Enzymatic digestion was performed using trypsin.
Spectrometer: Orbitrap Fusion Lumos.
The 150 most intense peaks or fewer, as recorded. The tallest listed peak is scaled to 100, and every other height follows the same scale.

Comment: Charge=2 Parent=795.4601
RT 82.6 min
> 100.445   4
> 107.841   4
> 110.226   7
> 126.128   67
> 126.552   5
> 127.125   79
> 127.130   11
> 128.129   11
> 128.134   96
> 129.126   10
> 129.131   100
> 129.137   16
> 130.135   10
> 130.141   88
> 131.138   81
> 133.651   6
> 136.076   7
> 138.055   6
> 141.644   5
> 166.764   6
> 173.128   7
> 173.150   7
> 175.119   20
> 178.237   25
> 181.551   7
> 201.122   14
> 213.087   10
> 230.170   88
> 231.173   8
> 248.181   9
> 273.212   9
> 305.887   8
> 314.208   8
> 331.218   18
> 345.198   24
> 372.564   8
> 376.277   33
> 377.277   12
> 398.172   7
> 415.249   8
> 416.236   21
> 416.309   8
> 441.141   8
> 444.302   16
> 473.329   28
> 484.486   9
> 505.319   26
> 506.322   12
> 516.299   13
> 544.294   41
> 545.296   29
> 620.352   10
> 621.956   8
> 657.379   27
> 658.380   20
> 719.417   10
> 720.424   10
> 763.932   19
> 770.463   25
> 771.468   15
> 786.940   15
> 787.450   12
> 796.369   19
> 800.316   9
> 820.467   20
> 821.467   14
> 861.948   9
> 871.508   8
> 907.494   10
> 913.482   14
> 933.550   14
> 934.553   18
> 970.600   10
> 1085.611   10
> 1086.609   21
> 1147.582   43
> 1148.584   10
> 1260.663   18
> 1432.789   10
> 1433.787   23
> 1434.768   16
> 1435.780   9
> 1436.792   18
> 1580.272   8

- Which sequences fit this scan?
  [TMT6plex]-DAQLITVDEK[TMT6plex] 0.99

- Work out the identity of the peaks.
  tag reporter	129.131
tag reporter	128.134
cleaved tag	230.170
tag reporter	130.141
tag reporter	131.138
tag reporter	127.125
tag reporter	126.128
b_3	544.294
y_1	376.277
b_3 iso1	545.296
b_4	657.379
y_2	505.319
b_5	770.463
b_1	345.198
b_2	416.236
b_4 iso1	658.380
y_5	820.467
tag reporter	129.137
b_5 iso1	771.468
y_5 iso1	821.467
y_6	933.550
a_3	516.299
y_2 iso1	506.322
y_1 iso1	377.277
tag reporter	128.129
tag reporter	127.130
tag reporter	130.135
tag reporter	129.126
y_4	719.417
y_3	620.352
b_8	1085.611
internal ITV	314.208
b_6	871.508
cleaved tag iso1	231.173

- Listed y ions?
  y1, y2, y3, y4, y5 and y6.